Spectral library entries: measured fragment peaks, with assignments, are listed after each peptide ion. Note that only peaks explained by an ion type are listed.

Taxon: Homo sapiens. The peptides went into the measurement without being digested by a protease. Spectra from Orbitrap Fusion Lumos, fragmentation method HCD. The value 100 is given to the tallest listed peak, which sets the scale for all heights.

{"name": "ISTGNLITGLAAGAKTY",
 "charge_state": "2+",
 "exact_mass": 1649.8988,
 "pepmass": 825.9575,
 "m_z": [1537.815,1450.795,1349.735,1292.724,1178.678,1065.596,1047.583,952.510,934.496,851.463,794.439,681.355,610.318,586.320,569.293,568.309,558.323,539.283,482.261,473.236,456.208,455.226,445.241,411.225,386.204,360.151,358.208,328.198,285.155,284.161,283.128,273.119,271.140,257.161,255.109,215.139,201.123,200.139,183.113,173.129,143.081,136.075],
 "ab": [9,13,15,11,24,62,10,100,7,35,8,22,30,21,17,9,11,23,10,19,28,13,8,21,10,7,10,9,11,11,11,16,9,7,6,12,16,11,9,13,7,7],
 "ann": ["y16","y15","y14","y13","y12","y11","y11-H2O","y10","y10-H2O","y9","y8","y7","y6","b6","b6-NH3","b6-H2O","a6","y5","y4","b5","b5-NH3","b5-H2O","a5","y3","int(TGNL)","int(STGN)","int(GAKT)","int(AGAK)","int(GNL)","b3-H2O","y2","int(TGN)","int(AAGA)","int(GAK)","int(TGN-H2O)","int(IT)","b2","int(AK)","b2-H2O","a2","int(AA)","imm(Y)"]}
Chance of being right: 99%

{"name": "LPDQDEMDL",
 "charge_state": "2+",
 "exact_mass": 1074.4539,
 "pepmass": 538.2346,
 "m_z": [944.366,829.338,811.329,801.344,716.256,698.300,681.274,680.291,670.304,585.216,569.257,456.173,454.230,376.117,341.146,326.171,247.129,247.075,229.118,213.087,211.144,183.149,132.102],
 "ab": [100,16,7,10,16,83,8,9,18,23,35,30,13,6,26,5,71,16,15,8,7,9,99],
 "ann": ["b8","b7","b7-H2O","a7","int(PDQDEM)","b6","b6-NH3","b6-H2O","a6","int(PDQDE)","b5","int(PDQD)","b4","int(DEM)","int(PDQ)","b3","y2","int(MD)","y2-H2O","int(PD)","b2","a2","y1"]}
Chance of being right: 98%

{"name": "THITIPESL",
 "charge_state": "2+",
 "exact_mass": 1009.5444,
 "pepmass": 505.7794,
 "m_z": [879.459,861.448,792.426,774.415,764.434,566.330,548.319,538.335,453.246,445.229,435.235,427.219,352.198,334.188,332.195,330.166,314.135,296.124,251.150,239.114,227.103,219.134,215.139,201.123,199.108,132.102,110.072],
 "ab": [5,7,17,6,2,63,100,12,39,33,65,24,43,4,5,4,16,10,4,42,36,73,3,11,12,43,3],
 "ann": ["b8","b8-H2O","b7","b7-H2O","a7","b5","b5-H2O","a5","b4","y4","b4-H2O","y4-H2O","b3","b3-H2O","b6^2","y3-H2O","int(PES)","int(PES-H2O)","int(HI)","b2","int(PE)","y2","int(IT)","y2-H2O","int(PE-CO)","y1","imm(H)"]}
Chance of being right: 99%

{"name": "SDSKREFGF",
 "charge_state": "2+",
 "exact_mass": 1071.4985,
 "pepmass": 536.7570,
 "m_z": [985.474,907.428,870.449,852.442,850.406,822.412,783.416,703.338,655.320,574.296,527.751,493.241,454.217,445.212,435.727,426.723,425.707,416.702,392.212,370.176,277.118,249.124,223.108,216.134,203.066,175.071,166.086,120.081],
 "ab": [4,14,36,4,12,6,14,9,21,4,20,17,7,4,100,5,8,4,6,4,5,6,18,4,20,13,20,25],
 "ann": ["y8","b8","y7","y7-H2O","b7","a7","y6","b6","y5","b5","p-H2O^2","y8^2","b8^2","b8-H2O^2","y7^2","y7-H2O^2","b7^2","b7-H2O^2","y6^2","y3","int(EF)","int(EF-CO)","y2","int(SK)","b2","a2","y1","imm(F)"]}
Chance of being right: 99%

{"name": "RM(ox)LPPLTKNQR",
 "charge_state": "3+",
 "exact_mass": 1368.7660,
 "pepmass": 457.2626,
 "m_z": [856.502,759.450,724.418,660.418,646.363,598.333,545.317,477.281,451.257,435.931,417.226,389.233,353.230,323.685,306.170,304.144,257.644,175.119,112.087],
 "ab": [22,21,10,10,77,9,38,9,7,43,100,10,23,11,9,10,29,32,8],
 "ann": ["y7","y6","b6","b6-CH4SO","y5","b10^2","y4","b8^2","p-H2O^3","p-CH4SO^3","b3","a3","b3-CH4SO","y5^2","b5^2","b2","b4^2","y1","imm(R-NH3)"]}
Chance of being right: 99%

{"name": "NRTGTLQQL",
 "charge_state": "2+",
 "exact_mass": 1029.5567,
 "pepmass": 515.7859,
 "m_z": [899.470,882.445,871.475,771.411,743.416,643.352,625.342,615.357,530.268,512.257,450.238,429.220,386.208,377.204,371.192,370.209,322.179,313.174,271.151,260.160,257.124,254.125,243.134,242.150,215.139,197.128,132.102],
 "ab": [17,4,6,100,26,79,6,27,40,12,4,4,7,5,6,7,6,8,9,14,6,7,40,39,9,8,11],
 "ann": ["b8","b8-NH3","a8","b7","a7","b6","b6-H2O","a6","b5","b5-H2O","b8^2","b4","b7^2","b7-H2O^2","y3-NH3","y3-H2O","b6^2","b6-H2O^2","b2","y2","b5-NH3^2","b2-NH3","y2-NH3","y2-H2O","int(TL)","int(TL-H2O)","y1"]}
Chance of being right: 99%